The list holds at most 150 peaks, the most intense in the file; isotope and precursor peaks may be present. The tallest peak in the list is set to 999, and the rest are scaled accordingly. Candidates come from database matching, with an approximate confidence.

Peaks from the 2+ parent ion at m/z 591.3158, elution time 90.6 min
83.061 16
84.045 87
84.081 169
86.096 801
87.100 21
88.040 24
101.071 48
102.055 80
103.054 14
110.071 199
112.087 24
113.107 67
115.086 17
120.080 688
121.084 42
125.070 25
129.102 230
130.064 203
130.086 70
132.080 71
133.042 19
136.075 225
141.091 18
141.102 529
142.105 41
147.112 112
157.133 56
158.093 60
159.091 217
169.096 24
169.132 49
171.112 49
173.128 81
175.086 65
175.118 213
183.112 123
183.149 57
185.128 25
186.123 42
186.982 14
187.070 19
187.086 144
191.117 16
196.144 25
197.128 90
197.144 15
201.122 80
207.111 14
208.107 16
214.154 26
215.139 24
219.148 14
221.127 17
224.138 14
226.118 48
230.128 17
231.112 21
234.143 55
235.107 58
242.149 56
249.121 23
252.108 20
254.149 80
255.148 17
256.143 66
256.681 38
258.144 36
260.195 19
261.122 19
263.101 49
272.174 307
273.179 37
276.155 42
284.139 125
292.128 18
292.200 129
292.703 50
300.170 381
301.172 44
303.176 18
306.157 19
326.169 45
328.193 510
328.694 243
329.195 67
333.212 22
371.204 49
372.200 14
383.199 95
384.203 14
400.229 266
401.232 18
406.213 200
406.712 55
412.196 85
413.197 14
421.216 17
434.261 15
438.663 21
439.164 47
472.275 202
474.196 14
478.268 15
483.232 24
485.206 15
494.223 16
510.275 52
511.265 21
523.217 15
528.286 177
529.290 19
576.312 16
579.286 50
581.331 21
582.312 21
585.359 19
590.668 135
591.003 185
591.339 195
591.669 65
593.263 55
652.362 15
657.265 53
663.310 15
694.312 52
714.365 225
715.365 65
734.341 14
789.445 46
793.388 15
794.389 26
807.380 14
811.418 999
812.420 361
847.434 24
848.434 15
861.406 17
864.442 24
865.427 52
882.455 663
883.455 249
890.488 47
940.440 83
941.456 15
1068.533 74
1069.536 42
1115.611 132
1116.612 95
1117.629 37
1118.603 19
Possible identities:
1. IWAPWQPQR, firm
Modifications: none | Monoisotopic mass: 1180.6142 Da | Precursor error: +2.4 ppm | Cleavages seen: 8 of 8 | Protein match: K16330 (MEDL_6946, A0A8S3QAM9) | Residues: 627-635 | Organism: Mytilus edulis | Order taken from the database: none
Annotation: 84.045: Imm-Q-NH3, 86.096: Imm-L/I, 87.100: Imm-L/I iso1, 101.071: Imm-Q, 112.087: Imm-R-NH3, 141.102: internal-AP-CO, 142.105: internal-AP-CO iso1, 158.093: y1-NH3+, 159.091: Imm-W, 169.096: internal-AP, 175.118: y1+, 226.118: internal-QP, 256.143: internal-PW-CO, 272.174: a2+, 273.179: a2+ iso1, 284.139: internal-PW, 300.170: b2+, 301.172: b2+ iso1, 303.176: y2+, 371.204: b3+, 383.199: y3-NH3+, 384.203: y3-NH3+ iso1, 400.229: y3+, 401.232: y3+ iso1, 406.213: y6++, 406.712: y6++ iso1, 412.196: internal-PWQ, 413.197: internal-PWQ iso1, 483.232: internal-APWQ, 510.275: y4-H2O+, 511.265: y4-NH3+, 528.286: y4+, 529.290: y4+ iso1, 582.312: prec-H2O++, 714.365: y5+, 715.365: y5+ iso1, 794.389: y6-NH3+, 811.418: y6+, 812.420: y6+ iso1, 865.427: y7-NH3+, 882.455: y7+, 883.455: y7+ iso1, 1068.533: y8+, 1069.536: y8+ iso1

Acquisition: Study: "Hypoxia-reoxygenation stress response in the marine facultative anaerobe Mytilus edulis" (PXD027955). Origin (species): Mytilus edulis. The sample: material: digestive gland mitochondria; extract: phosphoprotein enrichment; treatment: normoxic control. Digestion was done with trypsin. MS used: Q Exactive.